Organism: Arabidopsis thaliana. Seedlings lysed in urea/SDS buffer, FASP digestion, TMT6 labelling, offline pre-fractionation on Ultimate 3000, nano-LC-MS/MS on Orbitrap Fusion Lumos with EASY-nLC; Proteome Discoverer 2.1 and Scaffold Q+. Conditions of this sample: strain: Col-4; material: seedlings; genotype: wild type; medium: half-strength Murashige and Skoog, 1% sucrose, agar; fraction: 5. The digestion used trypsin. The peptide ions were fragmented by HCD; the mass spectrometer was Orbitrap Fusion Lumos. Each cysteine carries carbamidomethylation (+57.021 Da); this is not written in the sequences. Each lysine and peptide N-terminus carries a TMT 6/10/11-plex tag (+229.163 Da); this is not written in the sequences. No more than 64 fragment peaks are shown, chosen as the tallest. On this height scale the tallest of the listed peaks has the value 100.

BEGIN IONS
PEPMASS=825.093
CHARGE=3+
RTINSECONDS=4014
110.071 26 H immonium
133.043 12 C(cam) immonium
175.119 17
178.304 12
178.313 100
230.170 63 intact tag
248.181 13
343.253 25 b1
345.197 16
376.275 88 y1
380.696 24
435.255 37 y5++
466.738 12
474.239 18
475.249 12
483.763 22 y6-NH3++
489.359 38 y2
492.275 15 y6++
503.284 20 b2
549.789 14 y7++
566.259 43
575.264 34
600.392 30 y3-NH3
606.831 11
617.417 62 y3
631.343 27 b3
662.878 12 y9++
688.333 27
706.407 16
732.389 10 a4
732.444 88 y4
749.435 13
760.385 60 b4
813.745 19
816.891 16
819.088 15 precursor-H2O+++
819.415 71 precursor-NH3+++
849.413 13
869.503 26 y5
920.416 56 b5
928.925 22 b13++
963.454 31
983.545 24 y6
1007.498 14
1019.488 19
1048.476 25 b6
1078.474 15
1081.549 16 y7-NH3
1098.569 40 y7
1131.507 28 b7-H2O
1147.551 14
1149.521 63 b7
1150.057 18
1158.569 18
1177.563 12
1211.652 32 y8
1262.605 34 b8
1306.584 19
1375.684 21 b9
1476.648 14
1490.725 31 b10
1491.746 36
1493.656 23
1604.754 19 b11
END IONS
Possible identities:
1. LCQECQTLIDNHDQIK | firm, 99%
Molecular formula: C98[13C]8H175N27[15N]2O34S2 | Share of listed intensity explained: 64% | Cleavages seen: 15 of 15 | Stretches of unproven order: none
Likely interfering peptide: DEVDTMVQEAER, 2+, precursor 825.90. Ions: y1 175.12, b2 474.24, b4 688.33, y8 963.45, b7 1019.49, y9 1078.47, b8 1147.55, y11 1306.58